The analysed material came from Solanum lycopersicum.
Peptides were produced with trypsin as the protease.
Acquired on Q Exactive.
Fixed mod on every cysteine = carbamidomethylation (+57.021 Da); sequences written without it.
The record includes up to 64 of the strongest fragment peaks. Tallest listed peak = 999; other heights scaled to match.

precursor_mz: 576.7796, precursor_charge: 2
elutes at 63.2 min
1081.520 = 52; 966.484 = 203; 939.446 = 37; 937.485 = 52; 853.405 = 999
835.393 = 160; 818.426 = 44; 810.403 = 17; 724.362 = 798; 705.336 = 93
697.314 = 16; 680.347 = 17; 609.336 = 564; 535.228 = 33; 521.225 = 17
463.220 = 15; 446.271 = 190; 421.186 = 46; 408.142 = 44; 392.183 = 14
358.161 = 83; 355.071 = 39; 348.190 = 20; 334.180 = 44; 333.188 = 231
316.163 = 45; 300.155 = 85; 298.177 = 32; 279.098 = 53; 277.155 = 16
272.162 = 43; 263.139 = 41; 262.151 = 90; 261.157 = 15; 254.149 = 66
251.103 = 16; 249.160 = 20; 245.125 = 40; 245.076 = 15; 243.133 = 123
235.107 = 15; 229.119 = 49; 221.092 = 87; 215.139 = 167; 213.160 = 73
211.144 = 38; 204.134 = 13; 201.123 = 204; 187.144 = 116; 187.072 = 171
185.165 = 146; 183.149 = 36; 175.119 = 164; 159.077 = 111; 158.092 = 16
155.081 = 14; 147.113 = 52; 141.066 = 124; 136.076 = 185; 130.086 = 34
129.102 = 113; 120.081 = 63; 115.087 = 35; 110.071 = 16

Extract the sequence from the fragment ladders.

The 2+ precursor at m/z 576.7796 corresponds to a neutral mass of 1151.545 Da.

The y ions, taken from the C-terminus, build up from water plus a proton (19.018):
y1 175.119: +156.101 = R
y2 262.151: +87.032 = S
y3 333.188: +71.037 = A
y4 446.271: +113.083 = L/I
y5 609.336: +163.065 = Y
y6 724.362: +115.026 = D
y7 853.405: +129.043 = E
y8 966.484: +113.079 = L/I
y9 1081.520: +115.036 = D
Between the last y ion and the whole peptide (MH+): 71.03 = A

b ions: N-terminus first, starting mass one proton (1.007):
b ion 187.072: +186.065 = a gap that may be W, or A + D, or E + G (this step gives no order)
b ion 300.155: +113.083 = L/I

Peptide match ADIEDYLASR; calc. mass 1151.546 Da. Caveat: nothing in these steps tells L from I.

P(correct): 99%
Peak assignments: 136.076 is imm Y, 158.092 is y1-NH3, 159.077 is a2, 175.119 is y1, 187.072 is b2, 201.123 is internal DI-CO, 215.139 is internal IE-CO, 229.119 is internal DI, 243.133 is internal IE, 245.076 is internal ED, 245.125 is y2-NH3, 249.160 is internal YL-CO, 251.103 is internal DY-CO, 262.151 is y2, 272.162 is a3, 277.155 is internal YL, 279.098 is internal DY, 300.155 is b3, 316.163 is y3-NH3, 333.188 is y3, 348.190 is internal YLA, 358.161 is internal DIE, 392.183 is internal DYL, 408.142 is internal EDY, 446.271 is y4, 463.220 is internal DYLA, 521.225 is internal IEDY, 609.336 is y5, 724.362 is y6, 835.393 is y7-H2O, 853.405 is y7, 966.484 is y8, 1081.520 is y9